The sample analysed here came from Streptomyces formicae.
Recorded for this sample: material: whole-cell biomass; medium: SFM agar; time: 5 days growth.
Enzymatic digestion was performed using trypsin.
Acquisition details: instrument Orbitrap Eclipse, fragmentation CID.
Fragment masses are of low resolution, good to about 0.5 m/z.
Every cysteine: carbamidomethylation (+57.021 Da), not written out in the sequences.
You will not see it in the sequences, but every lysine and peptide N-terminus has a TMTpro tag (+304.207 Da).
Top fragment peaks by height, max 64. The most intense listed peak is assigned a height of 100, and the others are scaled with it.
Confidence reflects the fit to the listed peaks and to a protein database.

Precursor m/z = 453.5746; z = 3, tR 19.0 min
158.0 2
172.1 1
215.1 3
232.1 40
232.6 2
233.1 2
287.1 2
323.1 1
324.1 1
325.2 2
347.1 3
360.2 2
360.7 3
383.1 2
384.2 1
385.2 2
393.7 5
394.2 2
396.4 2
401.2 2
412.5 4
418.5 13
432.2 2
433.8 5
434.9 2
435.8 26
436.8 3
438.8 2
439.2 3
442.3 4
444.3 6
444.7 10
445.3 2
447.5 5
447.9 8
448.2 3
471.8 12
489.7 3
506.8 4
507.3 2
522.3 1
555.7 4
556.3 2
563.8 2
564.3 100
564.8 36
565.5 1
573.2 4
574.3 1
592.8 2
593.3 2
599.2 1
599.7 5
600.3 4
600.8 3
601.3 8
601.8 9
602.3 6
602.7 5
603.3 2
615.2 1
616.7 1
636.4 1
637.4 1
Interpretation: RTSHPEDGR (confident, 99%)
Modified residues: only the fixed ones | Precursor mass error: -0.3 ppm | Bonds covered: 3 of 8 | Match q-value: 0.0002 | Measured neutral mass: 1357.702 Da | Residues whose order the peaks leave open: R1-H4, E6-D7, G8-R9
Fragment matches:
232.1,y2+
393.7,b4++
442.3,b5++
564.3,b7++
573.2,y5+
574.3,y5+ isotope